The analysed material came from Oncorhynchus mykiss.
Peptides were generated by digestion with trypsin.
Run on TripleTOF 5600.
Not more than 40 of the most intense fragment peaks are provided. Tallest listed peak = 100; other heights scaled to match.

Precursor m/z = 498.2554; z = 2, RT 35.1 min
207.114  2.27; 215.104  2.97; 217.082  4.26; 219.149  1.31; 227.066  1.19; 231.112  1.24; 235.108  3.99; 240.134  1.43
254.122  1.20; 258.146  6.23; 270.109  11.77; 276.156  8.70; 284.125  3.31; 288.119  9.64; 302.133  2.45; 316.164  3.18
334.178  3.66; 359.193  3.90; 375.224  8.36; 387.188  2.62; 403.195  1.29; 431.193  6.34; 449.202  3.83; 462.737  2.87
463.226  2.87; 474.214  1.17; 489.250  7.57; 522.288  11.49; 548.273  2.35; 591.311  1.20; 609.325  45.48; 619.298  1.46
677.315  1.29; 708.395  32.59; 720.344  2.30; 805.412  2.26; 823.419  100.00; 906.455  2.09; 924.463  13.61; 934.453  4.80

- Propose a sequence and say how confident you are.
  ATDVSFVEK
Conf.: 0.99

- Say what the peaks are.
  y2 276.156; y3 375.224; y4 522.288; y5 609.325; y6 708.395; y7 823.419; y8 924.463; y8^2 462.737; b3 288.119; b4 387.188; b5 474.214; y2-H2O 258.146; y5-H2O 591.311; y7-H2O 805.412; y8-H2O 906.455; b3-H2O 270.109; a4 359.193; prec-H2O^2 489.250; SF-CO internal 207.114; DV internal 215.104; TD internal 217.082; SF internal 235.108; DVS-H2O internal 284.125; DVS internal 302.133; VSF-H2O internal 316.164; VSF internal 334.178; DVSF internal 449.202

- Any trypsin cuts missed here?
  No site was missed.

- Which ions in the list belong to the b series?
  b3, b4 and b5.